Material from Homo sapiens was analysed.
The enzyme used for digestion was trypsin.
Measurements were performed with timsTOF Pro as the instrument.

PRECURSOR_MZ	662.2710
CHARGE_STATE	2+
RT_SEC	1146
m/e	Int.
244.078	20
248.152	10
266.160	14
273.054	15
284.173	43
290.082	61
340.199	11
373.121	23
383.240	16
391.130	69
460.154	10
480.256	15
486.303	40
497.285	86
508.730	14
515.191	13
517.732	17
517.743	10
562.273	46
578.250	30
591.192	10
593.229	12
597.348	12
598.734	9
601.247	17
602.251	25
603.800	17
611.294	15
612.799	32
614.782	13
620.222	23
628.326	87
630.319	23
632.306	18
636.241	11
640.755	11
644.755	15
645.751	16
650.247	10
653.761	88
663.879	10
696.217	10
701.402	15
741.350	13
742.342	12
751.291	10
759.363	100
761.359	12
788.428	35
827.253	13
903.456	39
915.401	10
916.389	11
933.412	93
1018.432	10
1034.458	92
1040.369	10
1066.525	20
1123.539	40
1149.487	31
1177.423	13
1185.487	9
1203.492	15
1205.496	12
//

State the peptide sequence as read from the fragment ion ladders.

The 2+ precursor ion, m/z 662.2710, has neutral mass 1322.527 Da.

The y series is read from the C-terminus and starts from water plus a proton (19.018):
y2 284.173: +265.155 = a gap consistent with H + K
y3 383.240: +99.067 = V
y4 497.285: +114.045 = N
y5 628.326: +131.041 = M
y6 759.363: +131.037 = M
y7 933.412: +174.049 = C(+71.04)
y8 1034.458: +101.046 = T
y9 1149.487: +115.029 = D
Gap between the last y ion and the whole peptide (MH+): 174.05 = C(+71.04)

b ions: N-terminus first, starting mass one proton (1.007):
b2 290.082: +289.075 = a gap consistent with C(+71.04) + D
b3 391.130: +101.048 = T
b5 696.217: +305.087 = a gap consistent with C(+71.04) + M
b6 827.253: +131.036 = M
b8 1040.369: +213.116 = a gap consistent with G + R, or N + V
b9 1177.423: +137.054 = H
Remainder from the last b ion to MH+ minus water: 128.10 = K

Matched to C[Propionamide]DTC[Propionamide]MMNVHK, 1322.524 Da calc.

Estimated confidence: 99%
Fragment ions: 759.363 y6+; 933.412 y7+; 1034.458 y8+; 653.761 prec-NH3++; 628.326 y5+; 497.285 y4+; 391.130 b3+; 290.082 b2+; 284.173 y2+; 1149.487 y9+; 373.121 b3-H2O+; 517.732 y8++; 383.240 y3+; 480.256 y4-NH3+; 611.294 y5-NH3+; 508.730 y8-H2O++; 266.160 y2-H2O+; 827.253 b6+; 1177.423 b9+; 742.342 y6-NH3+; 916.389 y7-NH3+; 1040.369 b8+; 696.217 b5+